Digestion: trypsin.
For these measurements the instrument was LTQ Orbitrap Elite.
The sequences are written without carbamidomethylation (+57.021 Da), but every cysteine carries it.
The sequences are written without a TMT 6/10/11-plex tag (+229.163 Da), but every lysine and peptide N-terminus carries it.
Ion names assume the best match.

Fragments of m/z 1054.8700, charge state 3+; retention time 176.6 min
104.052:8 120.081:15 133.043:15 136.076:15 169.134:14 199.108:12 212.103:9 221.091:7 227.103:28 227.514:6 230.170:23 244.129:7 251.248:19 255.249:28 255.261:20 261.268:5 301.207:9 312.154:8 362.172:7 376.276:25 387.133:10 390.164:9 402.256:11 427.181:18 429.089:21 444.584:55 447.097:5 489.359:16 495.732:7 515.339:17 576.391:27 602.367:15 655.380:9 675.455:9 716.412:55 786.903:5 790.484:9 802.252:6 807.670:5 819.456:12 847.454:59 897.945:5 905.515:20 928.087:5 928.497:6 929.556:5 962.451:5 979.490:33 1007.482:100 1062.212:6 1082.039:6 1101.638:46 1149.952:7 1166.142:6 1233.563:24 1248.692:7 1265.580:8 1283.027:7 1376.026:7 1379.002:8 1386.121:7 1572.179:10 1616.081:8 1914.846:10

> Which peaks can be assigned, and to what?
mz,ion
104.052,immonium M
120.081,immonium F
133.043,immonium C(cam)
136.076,immonium Y
199.108,internal PE-CO
221.091,internal YG
227.103,internal PE
230.170,intact tag
244.129,internal ATA
301.207,b1+
312.154,internal PVD
376.276,y1+
387.133,internal CPE
390.164,internal PEY
402.256,b2+
427.181,internal PVDD
489.359,y2+
515.339,b3+
576.391,y3+
602.367,b4+
675.455,y4+
716.412,b5+
790.484,y5+
819.456,a6+
847.454,b6+
905.515,y6+
979.490,a7+
1007.482,b7+
1101.638,y8+
1233.563,b9+
1248.692,y9+

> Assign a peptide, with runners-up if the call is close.
ATISNMCPEYGATAAFFPVDDVSLK (99%)

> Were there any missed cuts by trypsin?
There are none.

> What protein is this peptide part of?
aconitate hydratase (A0A3Q2DEW0), residues 298 to 322.

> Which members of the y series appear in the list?
y1, y2, y3, y4, y5, y6, y8 and y9.